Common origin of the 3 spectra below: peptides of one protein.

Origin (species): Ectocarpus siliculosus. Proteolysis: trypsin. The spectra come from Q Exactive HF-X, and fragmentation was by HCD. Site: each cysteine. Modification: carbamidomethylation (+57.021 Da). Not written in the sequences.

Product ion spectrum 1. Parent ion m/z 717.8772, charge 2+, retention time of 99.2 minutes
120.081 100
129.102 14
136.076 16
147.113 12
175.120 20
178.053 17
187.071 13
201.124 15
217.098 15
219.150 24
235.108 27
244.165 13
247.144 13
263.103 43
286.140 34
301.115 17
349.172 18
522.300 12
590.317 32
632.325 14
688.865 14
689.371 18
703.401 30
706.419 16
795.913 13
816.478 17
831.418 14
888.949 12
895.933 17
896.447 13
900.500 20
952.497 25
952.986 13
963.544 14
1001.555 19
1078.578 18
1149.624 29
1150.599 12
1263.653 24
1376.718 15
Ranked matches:
#1 ADVADFILGAISDK (99%)
Fragment assignments: {"imm. F": 120.08, "y1-H2O": 129.10, "y1": 147.11, "b2": 187.07, "b3": 286.14, "y3": 349.17, "y6": 590.32, "y7": 703.40, "y8": 816.48, "y9": 963.54, "y10": 1078.58, "y11": 1149.62}

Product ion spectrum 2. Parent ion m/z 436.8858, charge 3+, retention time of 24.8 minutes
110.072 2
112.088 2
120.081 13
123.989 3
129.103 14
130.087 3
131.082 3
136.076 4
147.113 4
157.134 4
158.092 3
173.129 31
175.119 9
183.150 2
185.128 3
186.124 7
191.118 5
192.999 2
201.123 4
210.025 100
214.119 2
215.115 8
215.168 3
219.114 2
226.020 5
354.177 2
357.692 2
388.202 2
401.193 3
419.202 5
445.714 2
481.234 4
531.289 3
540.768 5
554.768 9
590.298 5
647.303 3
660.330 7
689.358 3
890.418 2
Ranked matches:
#1 SIFADKNEQEK (99%)
Fragment assignments: {"imm. F": 120.08, "y1-H2O": 129.10, "y1-NH3": 130.09, "y1": 147.11, "a2": 173.13, "b2": 201.12, "y6²⁺": 388.20, "y7²⁺": 445.71, "y8²⁺": 481.23, "y9²⁺": 554.77, "y5": 647.30, "y7": 890.42}

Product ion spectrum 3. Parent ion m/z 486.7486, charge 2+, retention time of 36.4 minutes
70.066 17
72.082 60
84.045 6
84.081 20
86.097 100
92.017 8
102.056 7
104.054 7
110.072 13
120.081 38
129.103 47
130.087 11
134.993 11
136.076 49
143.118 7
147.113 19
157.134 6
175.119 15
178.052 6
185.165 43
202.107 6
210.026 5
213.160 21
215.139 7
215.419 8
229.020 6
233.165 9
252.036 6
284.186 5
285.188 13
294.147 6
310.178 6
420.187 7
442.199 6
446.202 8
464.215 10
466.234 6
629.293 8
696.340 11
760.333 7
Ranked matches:
#1 VLMYTAM(ox)K (99%)
Fragment assignments: {"imm. V": 72.08, "imm. K-NH3": 84.08, "imm. L/I": 86.10, "imm. M": 104.05, "y1-H2O": 129.10, "y1-NH3": 130.09, "imm. Y": 136.08, "y1": 147.11, "a2": 185.17, "b2": 213.16, "y2": 294.15, "y4": 466.23, "y5": 629.29, "y6-CH4SO": 696.34, "y6": 760.33}

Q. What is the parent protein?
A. Flavine reductase (Esi_0035_0117, D7FYW5).

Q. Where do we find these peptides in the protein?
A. VLMYTAMK (178-185), SIFADKNEQEK (186-196), ADVADFILGAISDK (238-251).

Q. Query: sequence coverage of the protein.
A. They account for 33 of the protein's 284 residues (12%).